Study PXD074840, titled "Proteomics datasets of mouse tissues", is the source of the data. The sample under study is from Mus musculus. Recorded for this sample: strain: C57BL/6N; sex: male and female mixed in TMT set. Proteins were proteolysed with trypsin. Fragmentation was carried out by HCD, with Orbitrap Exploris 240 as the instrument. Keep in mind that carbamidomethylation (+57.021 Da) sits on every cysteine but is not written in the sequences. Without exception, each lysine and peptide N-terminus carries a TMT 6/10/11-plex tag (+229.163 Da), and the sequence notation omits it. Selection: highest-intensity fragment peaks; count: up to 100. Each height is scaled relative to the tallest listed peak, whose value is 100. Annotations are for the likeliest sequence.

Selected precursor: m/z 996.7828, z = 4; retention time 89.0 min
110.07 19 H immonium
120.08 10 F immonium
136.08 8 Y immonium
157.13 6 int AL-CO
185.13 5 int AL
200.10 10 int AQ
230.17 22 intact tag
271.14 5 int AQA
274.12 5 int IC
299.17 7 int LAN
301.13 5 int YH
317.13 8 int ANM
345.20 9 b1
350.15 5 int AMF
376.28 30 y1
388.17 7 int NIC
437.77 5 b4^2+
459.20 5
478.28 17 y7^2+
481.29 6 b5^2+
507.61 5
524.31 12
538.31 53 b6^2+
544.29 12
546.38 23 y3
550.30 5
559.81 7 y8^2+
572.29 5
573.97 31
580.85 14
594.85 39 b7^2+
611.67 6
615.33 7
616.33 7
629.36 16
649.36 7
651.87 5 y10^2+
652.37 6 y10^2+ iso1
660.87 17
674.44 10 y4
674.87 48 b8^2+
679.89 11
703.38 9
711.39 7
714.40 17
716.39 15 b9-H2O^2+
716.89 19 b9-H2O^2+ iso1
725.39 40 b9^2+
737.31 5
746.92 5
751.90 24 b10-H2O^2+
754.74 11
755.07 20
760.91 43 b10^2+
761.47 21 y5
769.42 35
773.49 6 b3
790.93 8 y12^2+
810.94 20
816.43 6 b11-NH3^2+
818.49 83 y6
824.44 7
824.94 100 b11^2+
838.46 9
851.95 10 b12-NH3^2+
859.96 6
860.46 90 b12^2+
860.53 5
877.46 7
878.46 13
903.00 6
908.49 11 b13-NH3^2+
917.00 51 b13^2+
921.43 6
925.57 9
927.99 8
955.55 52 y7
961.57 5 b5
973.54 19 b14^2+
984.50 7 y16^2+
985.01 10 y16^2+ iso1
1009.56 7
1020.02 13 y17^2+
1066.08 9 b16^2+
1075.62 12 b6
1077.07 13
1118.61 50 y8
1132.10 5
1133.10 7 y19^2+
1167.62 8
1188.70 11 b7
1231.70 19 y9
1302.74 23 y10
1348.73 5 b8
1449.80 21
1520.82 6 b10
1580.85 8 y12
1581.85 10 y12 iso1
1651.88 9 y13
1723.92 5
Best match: DKATSNICTAQALLANMAAMFAIYHGSQGLK
Probability correct: 99%
Mods: only the fixed ones; Formula: C166[13C]12H290N43[15N]3O50S3; Monoisotopic mass: 3983.1040 Da; Precursor mass error: -0.5 ppm; Matched intensity: 74%; Backbone bonds with an ion: 26 of 30; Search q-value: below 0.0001; Source protein: Glycine dehydrogenase (decarboxylating), mitochondrial (Gldc, Q91W43); Organism: Mus musculus